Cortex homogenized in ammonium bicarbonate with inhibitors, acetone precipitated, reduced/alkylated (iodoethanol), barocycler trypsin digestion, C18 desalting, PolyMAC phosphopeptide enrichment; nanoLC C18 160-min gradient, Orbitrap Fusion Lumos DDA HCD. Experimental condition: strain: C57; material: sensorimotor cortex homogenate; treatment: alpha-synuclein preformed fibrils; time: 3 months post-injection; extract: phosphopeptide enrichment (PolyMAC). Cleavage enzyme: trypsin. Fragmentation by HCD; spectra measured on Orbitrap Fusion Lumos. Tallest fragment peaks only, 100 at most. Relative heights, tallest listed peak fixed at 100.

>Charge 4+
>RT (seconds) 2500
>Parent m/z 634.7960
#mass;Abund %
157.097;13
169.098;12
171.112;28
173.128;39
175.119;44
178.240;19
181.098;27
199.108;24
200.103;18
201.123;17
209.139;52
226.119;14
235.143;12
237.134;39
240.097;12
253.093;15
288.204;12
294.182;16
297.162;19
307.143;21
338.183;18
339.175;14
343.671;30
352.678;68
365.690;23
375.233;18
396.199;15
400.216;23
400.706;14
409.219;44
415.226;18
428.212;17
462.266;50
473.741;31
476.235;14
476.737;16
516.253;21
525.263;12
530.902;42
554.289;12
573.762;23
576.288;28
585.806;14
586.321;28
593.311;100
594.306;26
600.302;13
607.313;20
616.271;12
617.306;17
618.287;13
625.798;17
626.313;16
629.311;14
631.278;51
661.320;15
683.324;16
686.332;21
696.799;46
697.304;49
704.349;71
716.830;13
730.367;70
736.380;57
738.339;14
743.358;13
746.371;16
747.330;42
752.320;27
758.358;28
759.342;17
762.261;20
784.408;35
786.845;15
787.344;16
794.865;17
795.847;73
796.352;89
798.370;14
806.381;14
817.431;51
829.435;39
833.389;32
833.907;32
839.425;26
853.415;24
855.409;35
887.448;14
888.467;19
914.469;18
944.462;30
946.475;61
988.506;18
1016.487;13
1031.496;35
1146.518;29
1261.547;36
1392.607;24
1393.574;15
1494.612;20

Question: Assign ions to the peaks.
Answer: y1 (175.119) | y2 (288.204) | y3 (375.233) | y4 (462.266) | y5 (593.311) | y5^2 (297.162) | y6 (730.367) | y6^2 (365.690) | y7 (829.435) | y7^2 (415.226) | y8 (944.462) | y9 (1031.496) | y9^2 (516.253) | y10 (1146.518) | y10^2 (573.762) | y11 (1261.547) | y11^2 (631.278) | y12^2 (696.799) | y13^2 (747.330) | y14^2 (795.847) | y14^3 (530.902) | b2 (201.123) | b3 (338.183) | b5 (576.288) | b6 (704.349) | b6^2 (352.678) | b7 (817.431) | b7^2 (409.219) | b8 (946.475) | b8^2 (473.741) | y14-H2O^2 (786.845) | y14-NH3^2 (787.344) | b6-H2O (686.332) | b6-H2O^2 (343.671) | b7-H2O^2 (400.216) | b7-NH3^2 (400.706) | b11-H2O^2 (629.311) | a2 (173.128) | int(PT-CO) (171.112) | int(PT-H2O) (181.098) | int(PT) (199.108) | int(VH-CO) (209.139) | int(VH) (237.134) | y12^2 13C (697.304) | y14^2 13C (796.352)

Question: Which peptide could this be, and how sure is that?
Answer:
1. SLHHTQLEPTMDDSDVHMSSLR - 0.99

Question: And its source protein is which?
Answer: WD repeat and SOCS box-containing protein 2 (Wsb2, O54929), residues 276 to 297.

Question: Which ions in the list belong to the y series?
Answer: y1, y2, y3, y4, y5, y6, y7, y8, y9, y10, y11, y12, y13 and y14.